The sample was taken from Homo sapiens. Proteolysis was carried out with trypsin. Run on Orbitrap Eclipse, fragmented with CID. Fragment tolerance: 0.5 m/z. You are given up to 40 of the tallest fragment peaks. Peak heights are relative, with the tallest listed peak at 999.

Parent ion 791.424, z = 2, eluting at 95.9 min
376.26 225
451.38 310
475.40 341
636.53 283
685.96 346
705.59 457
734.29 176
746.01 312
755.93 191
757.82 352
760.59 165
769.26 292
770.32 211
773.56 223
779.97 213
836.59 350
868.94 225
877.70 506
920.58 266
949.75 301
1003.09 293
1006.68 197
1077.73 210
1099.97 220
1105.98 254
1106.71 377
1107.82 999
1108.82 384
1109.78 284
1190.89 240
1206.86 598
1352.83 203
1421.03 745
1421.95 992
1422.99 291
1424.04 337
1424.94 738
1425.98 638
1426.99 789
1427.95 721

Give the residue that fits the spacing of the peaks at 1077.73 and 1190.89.
The two peaks differ by 113.16; this matches leucine or isoleucine (L/I), residue mass 113.08.

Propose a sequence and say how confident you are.
[+304.2071]-AVTEMLQLC[+57.0215]GR
Assignment confidence: firm
Lower-ranked matches: -

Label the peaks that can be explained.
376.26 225 b1
451.38 310 unknown
475.40 341 b2
636.53 283 unknown
685.96 346 unknown
705.59 457 b4
734.29 176 unknown
746.01 312 unknown
755.93 191 unknown
757.82 352 unknown
760.59 165 unknown
769.26 292 unknown
770.32 211 unknown
773.56 223 unknown
779.97 213 unknown
836.59 350 b5
868.94 225 unknown
877.70 506 y7
920.58 266 unknown
949.75 301 b6
1003.09 293 unknown
1006.68 197 y8
1077.73 210 b7
1099.97 220 unknown
1105.98 254 unknown
1106.71 377 unknown
1107.82 999 y9
1108.82 384 y9 M+1
1109.78 284 unknown
1190.89 240 b8
1206.86 598 y10
1352.83 203 unknown
1421.03 745 unknown
1421.95 992 unknown
1422.99 291 unknown
1424.04 337 unknown
1424.94 738 unknown
1425.98 638 unknown
1426.99 789 unknown
1427.95 721 unknown